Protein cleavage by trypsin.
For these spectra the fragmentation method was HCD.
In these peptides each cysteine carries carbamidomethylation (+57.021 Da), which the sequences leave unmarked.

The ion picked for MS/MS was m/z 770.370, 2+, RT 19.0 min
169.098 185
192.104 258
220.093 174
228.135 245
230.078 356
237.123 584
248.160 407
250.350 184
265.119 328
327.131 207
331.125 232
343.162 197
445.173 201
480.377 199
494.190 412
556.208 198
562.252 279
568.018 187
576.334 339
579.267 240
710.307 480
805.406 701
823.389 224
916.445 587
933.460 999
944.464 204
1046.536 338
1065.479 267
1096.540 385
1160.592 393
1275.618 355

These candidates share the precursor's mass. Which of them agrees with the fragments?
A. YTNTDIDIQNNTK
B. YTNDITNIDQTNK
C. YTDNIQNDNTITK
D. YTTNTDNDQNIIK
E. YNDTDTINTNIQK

Chosen: C (YTDNIQNDNTITK). The b and y ion matches total 3 for A, 5 for B, 9 for C, 2 for D and 2 for E.

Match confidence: 99%
Interpreted peaks: internal-NI 228.135; internal-DN 230.078; a(2) 237.123; y(2) 248.160; b(2) 265.119; internal-TDN 331.125; internal-DNI 343.162; b(4) 494.190; y(5) 576.334; y(7) 805.406; y(8)-17 916.445; y(8) 933.460; y(9) 1046.536; y(10) 1160.592; y(11) 1275.618